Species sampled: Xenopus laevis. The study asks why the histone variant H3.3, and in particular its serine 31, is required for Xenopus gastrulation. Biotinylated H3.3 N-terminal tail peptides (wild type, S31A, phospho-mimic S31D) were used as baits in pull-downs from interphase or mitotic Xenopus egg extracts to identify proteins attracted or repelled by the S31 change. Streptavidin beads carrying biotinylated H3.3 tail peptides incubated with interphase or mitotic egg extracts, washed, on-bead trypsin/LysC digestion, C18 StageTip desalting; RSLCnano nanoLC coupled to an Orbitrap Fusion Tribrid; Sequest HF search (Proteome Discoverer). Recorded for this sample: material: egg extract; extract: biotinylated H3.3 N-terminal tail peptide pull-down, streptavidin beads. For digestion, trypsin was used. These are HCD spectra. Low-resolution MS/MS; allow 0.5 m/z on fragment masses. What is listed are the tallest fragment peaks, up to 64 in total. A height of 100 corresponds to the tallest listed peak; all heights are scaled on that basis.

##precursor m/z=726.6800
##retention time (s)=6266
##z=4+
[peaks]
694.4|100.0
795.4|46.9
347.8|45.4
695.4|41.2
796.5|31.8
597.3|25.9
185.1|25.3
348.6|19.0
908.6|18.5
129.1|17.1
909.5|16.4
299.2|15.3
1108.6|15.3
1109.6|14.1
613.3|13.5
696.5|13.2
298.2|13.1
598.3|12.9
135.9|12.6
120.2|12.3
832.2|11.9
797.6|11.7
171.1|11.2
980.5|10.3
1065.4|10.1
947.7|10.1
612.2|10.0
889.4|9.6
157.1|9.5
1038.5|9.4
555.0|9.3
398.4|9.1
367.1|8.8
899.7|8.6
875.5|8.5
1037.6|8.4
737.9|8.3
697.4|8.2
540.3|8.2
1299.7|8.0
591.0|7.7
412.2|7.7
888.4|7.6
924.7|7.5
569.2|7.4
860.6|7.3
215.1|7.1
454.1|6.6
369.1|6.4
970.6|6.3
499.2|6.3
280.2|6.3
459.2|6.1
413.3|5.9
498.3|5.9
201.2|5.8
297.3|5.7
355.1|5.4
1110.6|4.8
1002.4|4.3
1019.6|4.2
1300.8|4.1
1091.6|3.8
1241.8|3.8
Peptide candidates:
1) IALASLKPSVQPTVSLGGFEITPPVILR (prob. 99%)
PTMs: none | Formula: C135H227N33O37 | Calculated mass: 2902.6896 Da | Precursor error: +0.5 ppm | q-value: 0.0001 | Observed mass: 2902.691 Da
Annotation: 201.2 -> y3^2, 597.3 -> y5, 299.2 -> y5^2, 694.4 -> y6, 347.8 -> y6^2, 795.4 -> y7, 398.4 -> y7^2, 908.6 -> y8, 1037.6 -> y9, 1241.8 -> y11, 185.1 -> b2, 298.2 -> b3, 369.1 -> b4, 569.2 -> b6, 980.5 -> b10, 1108.6 -> b11, 555.0 -> b11^2, 832.2 -> b17^2, 860.6 -> b18^2, 1019.6 -> y9-H2O, 280.2 -> b3-H2O, 1091.6 -> b11-NH3, 737.9 -> b15-H2O^2, 1299.7 -> b26-H2O^2, 157.1 -> a2 or y1-H2O, 598.3 -> y5 M+1, 695.4 -> y6 M+1